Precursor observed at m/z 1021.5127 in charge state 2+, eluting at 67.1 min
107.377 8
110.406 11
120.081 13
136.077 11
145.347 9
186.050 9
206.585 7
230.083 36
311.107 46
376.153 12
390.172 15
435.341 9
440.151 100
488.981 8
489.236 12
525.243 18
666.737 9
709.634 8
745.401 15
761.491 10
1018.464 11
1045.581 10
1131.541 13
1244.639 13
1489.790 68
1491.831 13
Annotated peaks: 761.491 is y7, 1489.790 is y14, 745.401 is y14²⁺, 311.107 is b2, 440.151 is b3, 376.153 is b3-CH4SO, 489.236 is b4-CH4SO, 390.172 is M(ox)EI internal, 120.081 is imm F, 136.077 is imm Y
Peptide: YM(ox)EIPGTTQEDAAFLLVK - tentative, 60%

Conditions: Organism(s): Saccharomyces cerevisiae. The sample: material: mitochondria; genotype: fmp40 deletion; method: Orbitrap Exploris 480, DDA positive mode. Cleavage enzyme: trypsin. Dissociation method: HCD.